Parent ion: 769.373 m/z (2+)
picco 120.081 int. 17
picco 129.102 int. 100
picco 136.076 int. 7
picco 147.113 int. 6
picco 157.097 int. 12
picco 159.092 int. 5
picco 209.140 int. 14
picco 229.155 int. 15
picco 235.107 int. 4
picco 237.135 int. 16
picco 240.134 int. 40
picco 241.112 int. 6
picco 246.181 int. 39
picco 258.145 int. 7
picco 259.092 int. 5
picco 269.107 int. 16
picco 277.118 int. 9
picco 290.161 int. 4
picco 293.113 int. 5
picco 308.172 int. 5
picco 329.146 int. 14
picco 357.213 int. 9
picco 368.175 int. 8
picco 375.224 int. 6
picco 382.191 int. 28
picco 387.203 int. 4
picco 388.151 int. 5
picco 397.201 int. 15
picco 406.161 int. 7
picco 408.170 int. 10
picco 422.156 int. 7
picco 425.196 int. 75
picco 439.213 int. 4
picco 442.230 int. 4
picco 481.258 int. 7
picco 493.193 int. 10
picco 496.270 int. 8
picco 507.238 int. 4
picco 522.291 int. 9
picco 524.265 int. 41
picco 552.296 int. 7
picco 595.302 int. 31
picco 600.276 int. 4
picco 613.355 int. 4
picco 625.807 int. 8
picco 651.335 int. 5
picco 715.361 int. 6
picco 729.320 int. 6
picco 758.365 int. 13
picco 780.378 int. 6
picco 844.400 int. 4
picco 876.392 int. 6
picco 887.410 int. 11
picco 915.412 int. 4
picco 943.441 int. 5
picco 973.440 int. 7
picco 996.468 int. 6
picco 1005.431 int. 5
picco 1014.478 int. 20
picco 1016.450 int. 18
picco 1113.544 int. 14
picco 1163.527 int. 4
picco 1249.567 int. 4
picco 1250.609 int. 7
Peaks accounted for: 246.181 (y2), 375.224 (y3), 522.291 (y4), 651.335 (y5), 780.378 (y6), 943.441 (y7), 1014.478 (y8), 1113.544 (y9), 1250.609 (y10), 625.807 (y10²⁺), 157.097 (b1), 425.196 (b3), 524.265 (b4), 595.302 (b5), 758.365 (b6), 887.410 (b7), 1016.450 (b8), 1163.527 (b9), 229.155 (y2-NH3), 357.213 (y3-H2O), 996.468 (y8-H2O), 129.102 (a1), 397.201 (a3), 496.270 (a4), 209.140 (int. HV-CO), 235.107 (int. AY), 237.135 (int. HV), 240.134 (int. EK-H2O), 241.112 (int. MH-CO), 258.145 (int. EK), 259.092 (int. EE), 269.107 (int. MH), 277.118 (int. EF), 293.113 (int. YE), 308.172 (int. HVA), 368.175 (int. MHV), 388.151 (int. EEF-H2O), 406.161 (int. EEF), 422.156 (int. YEE), 439.213 (int. MHVA), 493.193 (int. AYEE), 120.081 (imm F), 136.076 (imm Y)
Best hit: [Carbamyl]-LMHVAYEEFEKV 0.99
Modifications: carbamylation on the N-terminus; Calculated monoisotopic mass: 1536.7283 Da; Explained intensity: 82%; Protein match: Cytoplasmic dynein 1 heavy chain 1 (DYNC1H1, Q14204); Residues: 401-412; Order not fixed by the main ion series: K11-V12

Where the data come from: The origin of the sample is Homo sapiens. Recorded for this sample: clinical group: histologically normal; time: adult; material: monocytes; extract: basic reversed-phase peptide fractionation; method: basic reversed-phase fractionation, LTQ Orbitrap Elite; fraction: 10. The peptide ions were fragmented by HCD.